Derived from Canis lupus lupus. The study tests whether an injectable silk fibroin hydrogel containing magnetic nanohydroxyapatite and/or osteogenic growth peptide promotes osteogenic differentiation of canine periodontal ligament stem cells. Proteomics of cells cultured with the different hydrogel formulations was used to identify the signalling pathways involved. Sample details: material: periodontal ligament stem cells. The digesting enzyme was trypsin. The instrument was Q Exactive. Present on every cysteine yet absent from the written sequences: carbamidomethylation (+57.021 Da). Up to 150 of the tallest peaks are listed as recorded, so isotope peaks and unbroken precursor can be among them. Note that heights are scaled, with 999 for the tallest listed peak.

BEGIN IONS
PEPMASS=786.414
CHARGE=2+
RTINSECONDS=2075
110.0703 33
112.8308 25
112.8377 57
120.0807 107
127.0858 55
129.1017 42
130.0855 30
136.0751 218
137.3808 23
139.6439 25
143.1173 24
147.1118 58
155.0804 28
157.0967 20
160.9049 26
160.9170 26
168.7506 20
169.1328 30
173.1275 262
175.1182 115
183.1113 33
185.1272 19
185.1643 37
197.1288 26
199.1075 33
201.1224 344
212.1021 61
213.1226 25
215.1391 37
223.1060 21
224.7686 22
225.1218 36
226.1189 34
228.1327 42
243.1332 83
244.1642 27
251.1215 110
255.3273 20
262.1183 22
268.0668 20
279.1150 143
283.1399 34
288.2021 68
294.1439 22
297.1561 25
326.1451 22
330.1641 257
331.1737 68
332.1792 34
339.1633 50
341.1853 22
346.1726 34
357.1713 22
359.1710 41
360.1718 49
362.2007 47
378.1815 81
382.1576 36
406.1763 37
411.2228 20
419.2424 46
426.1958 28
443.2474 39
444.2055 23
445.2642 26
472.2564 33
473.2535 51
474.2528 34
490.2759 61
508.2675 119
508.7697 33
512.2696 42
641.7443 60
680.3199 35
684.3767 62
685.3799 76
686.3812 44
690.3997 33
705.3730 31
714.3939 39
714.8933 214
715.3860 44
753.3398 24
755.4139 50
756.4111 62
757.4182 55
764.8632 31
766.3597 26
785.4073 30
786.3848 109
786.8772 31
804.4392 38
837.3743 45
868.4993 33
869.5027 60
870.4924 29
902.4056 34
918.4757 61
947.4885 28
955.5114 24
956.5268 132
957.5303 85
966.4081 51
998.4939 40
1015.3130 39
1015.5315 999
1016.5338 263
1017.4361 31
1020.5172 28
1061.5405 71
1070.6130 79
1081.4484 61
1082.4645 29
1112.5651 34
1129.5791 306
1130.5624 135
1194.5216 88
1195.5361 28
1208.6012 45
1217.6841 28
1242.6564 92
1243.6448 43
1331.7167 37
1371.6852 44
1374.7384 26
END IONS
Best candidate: SLELNPNNSIAMLR (confidence 0.99)
PTMs: none | Molecular formula: C66H114N20O22S | Calculated mass: 1570.8137 Da | Measured neutral mass: 1570.813 Da
Peaks accounted for: a2 173.1275, y1 175.1182, b2-H2O 183.1113, internal IA 185.1272, b2 201.1224, internal NP 212.1021, internal LE-CO 215.1391, internal LE-H2O 225.1218, internal LN 228.1327, internal LE 243.1332, y2 288.2021, internal NPN 326.1451, b3 330.1641, y3 419.2424, b4 443.2474, y4-NH3 473.2535, y4-NH3 13C 474.2528, y4 490.2759, y9++ 508.2675, y9++ 13C 508.7697, y6 690.3997, y7 804.4392, y8 918.4757, y9-NH3 998.4939, y9 1015.5315, y9 13C 1016.5338, y10 1129.5791, y11 1242.6564, y12 1371.6852